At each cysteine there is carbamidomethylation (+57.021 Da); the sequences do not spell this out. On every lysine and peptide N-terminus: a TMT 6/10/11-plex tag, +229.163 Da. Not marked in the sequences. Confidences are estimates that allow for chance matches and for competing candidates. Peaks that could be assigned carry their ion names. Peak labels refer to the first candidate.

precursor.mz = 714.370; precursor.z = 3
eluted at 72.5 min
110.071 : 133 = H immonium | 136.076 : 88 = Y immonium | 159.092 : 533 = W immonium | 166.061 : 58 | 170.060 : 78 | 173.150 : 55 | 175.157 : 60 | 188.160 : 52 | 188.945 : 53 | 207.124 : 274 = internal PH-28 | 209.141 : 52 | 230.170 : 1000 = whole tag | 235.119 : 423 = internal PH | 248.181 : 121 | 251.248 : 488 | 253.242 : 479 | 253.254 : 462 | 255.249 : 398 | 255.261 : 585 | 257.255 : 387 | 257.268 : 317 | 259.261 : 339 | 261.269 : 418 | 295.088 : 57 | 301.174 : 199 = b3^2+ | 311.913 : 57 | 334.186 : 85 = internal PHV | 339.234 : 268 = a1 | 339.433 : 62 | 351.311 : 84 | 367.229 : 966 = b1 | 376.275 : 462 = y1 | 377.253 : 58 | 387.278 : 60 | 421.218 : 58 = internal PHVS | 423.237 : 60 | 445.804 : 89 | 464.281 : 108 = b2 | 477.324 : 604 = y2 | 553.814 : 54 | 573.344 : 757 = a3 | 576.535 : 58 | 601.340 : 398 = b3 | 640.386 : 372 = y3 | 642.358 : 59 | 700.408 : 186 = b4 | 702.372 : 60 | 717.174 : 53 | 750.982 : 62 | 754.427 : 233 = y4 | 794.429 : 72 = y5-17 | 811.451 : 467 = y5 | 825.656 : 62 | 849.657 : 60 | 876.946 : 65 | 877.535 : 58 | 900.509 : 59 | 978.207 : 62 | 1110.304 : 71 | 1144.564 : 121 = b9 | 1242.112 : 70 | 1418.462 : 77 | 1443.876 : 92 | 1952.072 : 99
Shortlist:
* HPHVSGEGNWGNYTK	90%
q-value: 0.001; Protein's organism: Mytilus galloprovincialis; Observed mass: 2140.088 Da; Residues the ladder does not order: S5-N9

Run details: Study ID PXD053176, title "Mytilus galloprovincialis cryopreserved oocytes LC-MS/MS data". Organism: Mytilus galloprovincialis. The sample: material: oocytes; multiplexed conditions: seawater control, DMSO 1.5 M, ethylene glycol 1.5 M, each cryoprotectant with flash freezing or monitored slow freezing; fraction: 7. The sample was digested using trypsin. MS/MS acquired on LTQ Orbitrap Elite.